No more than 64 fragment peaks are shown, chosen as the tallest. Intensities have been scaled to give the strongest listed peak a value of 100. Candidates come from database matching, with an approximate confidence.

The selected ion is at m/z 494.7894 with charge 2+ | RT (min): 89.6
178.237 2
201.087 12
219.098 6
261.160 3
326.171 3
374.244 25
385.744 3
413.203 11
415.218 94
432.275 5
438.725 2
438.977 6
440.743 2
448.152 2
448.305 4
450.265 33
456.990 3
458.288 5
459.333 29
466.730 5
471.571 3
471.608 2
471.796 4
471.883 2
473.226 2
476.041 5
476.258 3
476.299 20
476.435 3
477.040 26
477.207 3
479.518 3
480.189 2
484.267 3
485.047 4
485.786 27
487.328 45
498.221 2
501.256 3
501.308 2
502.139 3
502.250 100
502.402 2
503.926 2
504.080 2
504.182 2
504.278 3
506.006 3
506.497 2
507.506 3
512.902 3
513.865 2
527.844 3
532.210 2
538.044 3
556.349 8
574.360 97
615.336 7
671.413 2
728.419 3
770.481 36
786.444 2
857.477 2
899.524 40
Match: FLLLSPVEA (99%)
Modified residues: none
Molecular formula: C48H77N9O13
Bond coverage: 7 of 8
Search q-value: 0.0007
Annotated peaks: 219.098 (y2), 415.218 (y4), 502.250 (y5), 615.336 (y6), 728.419 (y7), 261.160 (b2), 374.244 (b3), 487.328 (b4), 574.360 (b5), 671.413 (b6), 770.481 (b7), 899.524 (b8), 201.087 (y2-H2O), 556.349 (b5-H2O), 459.333 (a4), 485.786 (precursor-H2O²⁺), 326.171 (int(PVE)), 413.203 (int(SPVE))

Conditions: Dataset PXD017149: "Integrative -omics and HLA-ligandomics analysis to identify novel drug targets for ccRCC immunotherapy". Source organism: Homo sapiens. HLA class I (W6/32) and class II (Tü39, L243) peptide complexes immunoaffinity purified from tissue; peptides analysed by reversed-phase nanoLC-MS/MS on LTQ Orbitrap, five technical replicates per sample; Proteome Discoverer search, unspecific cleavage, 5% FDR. Sample conditions: material: non-tumor kidney tissue; clinical group: non-tumor tissue of ccRCC patient. Digestion: none; peptides measured without protease treatment. Which instrument and fragmentation? LTQ Orbitrap and CID.